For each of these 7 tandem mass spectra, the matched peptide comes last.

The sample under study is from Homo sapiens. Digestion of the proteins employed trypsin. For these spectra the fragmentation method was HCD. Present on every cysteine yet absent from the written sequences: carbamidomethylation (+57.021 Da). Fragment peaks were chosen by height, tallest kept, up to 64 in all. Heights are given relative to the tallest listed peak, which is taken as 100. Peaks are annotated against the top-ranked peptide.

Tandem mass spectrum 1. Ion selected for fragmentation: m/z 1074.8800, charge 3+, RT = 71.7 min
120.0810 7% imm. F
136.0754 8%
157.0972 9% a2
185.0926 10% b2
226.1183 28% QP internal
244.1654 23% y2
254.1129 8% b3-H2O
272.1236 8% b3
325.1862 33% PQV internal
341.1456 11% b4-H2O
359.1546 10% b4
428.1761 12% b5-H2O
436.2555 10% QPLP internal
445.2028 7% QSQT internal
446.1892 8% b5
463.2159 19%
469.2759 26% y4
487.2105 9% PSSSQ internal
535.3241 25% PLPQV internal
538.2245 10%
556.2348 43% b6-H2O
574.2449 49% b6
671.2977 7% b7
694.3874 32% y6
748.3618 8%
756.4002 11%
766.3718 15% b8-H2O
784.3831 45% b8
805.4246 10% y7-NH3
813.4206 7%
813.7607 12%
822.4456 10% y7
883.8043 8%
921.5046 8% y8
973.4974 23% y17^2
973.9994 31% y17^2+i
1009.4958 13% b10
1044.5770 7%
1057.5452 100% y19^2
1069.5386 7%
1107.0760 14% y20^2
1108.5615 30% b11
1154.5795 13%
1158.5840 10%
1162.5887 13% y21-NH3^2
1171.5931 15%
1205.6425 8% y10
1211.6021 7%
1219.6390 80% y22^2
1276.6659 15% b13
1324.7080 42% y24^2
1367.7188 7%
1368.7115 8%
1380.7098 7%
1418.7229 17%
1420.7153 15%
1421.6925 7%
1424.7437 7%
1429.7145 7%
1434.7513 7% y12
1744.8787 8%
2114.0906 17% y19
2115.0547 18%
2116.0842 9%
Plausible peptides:
* SPSSSQPLPQVPAPAQSQTQFHVQPQPQPK via the M+1 peak 90%
Mods: none
Organism: Homo sapiens

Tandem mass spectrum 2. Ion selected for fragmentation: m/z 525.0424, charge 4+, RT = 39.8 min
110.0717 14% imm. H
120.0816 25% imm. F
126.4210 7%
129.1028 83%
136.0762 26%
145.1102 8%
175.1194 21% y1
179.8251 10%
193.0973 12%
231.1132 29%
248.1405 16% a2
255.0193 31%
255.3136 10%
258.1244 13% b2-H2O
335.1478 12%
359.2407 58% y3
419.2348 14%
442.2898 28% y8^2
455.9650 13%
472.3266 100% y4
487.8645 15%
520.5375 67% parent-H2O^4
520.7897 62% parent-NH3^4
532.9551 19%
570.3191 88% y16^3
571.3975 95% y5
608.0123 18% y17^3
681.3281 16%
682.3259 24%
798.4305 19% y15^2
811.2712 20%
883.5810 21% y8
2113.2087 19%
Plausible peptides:
* QFILTNHDGSTPSKVILAR 90%
Mods: none
Organism: Homo sapiens

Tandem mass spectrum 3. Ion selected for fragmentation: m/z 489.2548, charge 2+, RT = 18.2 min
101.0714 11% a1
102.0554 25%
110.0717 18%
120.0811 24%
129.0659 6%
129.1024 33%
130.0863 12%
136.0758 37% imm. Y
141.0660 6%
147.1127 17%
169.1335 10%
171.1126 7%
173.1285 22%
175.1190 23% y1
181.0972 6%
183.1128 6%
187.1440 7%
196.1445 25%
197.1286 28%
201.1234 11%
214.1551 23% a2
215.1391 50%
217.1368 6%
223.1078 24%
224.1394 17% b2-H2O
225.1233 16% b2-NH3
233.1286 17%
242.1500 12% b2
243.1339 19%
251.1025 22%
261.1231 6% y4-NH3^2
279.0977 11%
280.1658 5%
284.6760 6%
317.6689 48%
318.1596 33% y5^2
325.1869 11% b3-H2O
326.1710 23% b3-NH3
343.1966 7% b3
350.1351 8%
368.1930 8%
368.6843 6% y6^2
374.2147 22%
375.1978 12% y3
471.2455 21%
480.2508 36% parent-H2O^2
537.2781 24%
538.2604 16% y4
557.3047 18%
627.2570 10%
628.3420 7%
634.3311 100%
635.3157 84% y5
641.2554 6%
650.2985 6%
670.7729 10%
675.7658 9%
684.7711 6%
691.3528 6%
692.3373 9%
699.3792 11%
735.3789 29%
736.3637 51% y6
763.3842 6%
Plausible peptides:
* QLTPYAQ[Deamidated]R 95%
Mods: deamidation on Q7
Organism: Homo sapiens

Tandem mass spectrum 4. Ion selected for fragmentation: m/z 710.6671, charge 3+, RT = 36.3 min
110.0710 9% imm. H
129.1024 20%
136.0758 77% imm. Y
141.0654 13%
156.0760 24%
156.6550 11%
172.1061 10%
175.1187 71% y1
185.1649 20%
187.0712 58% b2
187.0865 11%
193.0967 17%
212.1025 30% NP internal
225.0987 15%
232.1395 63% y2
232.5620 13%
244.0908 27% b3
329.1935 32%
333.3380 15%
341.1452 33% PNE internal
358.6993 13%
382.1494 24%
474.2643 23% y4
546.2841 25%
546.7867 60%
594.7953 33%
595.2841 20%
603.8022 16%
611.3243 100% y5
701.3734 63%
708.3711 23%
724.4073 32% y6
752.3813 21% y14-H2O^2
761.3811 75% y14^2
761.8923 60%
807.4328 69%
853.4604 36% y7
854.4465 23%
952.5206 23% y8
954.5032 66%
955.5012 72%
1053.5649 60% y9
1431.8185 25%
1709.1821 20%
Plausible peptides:
* GEGYSNPNEGATVEIHLEGR via the M+1 peak 90%
Mods: none
Organism: Homo sapiens

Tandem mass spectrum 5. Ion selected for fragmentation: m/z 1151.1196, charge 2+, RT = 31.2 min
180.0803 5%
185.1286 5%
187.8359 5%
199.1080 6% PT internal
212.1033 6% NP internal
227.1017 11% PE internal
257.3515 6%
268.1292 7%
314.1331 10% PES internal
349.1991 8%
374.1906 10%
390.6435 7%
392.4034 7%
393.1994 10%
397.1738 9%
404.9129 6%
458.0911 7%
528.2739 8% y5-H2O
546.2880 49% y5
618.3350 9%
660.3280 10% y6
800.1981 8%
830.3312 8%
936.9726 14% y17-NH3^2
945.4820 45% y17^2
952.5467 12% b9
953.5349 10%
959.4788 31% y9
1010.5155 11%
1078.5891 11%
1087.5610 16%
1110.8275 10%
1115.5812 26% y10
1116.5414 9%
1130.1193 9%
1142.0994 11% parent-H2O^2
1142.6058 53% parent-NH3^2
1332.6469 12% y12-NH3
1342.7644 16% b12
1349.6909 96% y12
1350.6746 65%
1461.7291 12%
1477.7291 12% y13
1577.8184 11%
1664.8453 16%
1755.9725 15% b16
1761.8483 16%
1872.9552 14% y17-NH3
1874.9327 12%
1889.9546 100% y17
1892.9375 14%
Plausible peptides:
* LGIKPESVQPHRPTTNPNTSK 90%
Mods: none
Organism: Homo sapiens

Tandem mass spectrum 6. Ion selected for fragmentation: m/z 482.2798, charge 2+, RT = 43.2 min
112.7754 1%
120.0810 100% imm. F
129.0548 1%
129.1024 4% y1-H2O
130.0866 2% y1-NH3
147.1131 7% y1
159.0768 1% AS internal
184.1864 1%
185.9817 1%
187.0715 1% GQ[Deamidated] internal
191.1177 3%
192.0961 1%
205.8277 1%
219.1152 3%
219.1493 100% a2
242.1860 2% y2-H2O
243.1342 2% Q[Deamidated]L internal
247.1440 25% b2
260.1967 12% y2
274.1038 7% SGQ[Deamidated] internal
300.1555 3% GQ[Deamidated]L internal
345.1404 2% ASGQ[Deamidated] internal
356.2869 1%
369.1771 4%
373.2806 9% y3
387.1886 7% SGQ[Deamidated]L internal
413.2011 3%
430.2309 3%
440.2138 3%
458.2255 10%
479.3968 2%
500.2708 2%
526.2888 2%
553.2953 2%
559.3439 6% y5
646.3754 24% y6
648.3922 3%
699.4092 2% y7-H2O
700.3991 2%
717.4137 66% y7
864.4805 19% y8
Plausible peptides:
* VFASGQ[Deamidated]LLK 99%
Mods: deamidation on Q6
Organism: Homo sapiens

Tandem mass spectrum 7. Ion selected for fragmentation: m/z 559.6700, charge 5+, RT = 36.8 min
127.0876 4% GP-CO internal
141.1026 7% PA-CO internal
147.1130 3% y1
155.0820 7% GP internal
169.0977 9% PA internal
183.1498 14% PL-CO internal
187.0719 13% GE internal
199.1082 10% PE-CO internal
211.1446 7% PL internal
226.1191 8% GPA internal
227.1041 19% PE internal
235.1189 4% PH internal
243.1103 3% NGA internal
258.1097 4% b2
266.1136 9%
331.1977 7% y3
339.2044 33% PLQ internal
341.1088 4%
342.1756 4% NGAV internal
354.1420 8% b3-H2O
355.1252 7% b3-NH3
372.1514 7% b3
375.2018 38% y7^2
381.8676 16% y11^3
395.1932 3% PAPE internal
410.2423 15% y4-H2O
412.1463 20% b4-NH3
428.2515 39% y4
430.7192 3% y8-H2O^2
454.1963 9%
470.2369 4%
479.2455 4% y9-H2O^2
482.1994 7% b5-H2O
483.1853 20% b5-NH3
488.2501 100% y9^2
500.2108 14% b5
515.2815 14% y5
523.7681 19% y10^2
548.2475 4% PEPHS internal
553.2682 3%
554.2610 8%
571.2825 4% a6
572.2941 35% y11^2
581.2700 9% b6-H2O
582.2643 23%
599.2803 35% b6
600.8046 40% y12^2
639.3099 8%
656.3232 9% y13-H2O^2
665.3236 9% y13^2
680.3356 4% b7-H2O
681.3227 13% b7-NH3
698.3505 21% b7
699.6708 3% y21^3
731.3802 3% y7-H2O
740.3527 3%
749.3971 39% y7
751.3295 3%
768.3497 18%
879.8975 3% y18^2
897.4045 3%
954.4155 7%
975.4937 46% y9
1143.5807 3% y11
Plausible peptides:
* QENGAVVPLQAGDGEEGPAPEPHSPPSK 90%
Mods: none
Organism: Homo sapiens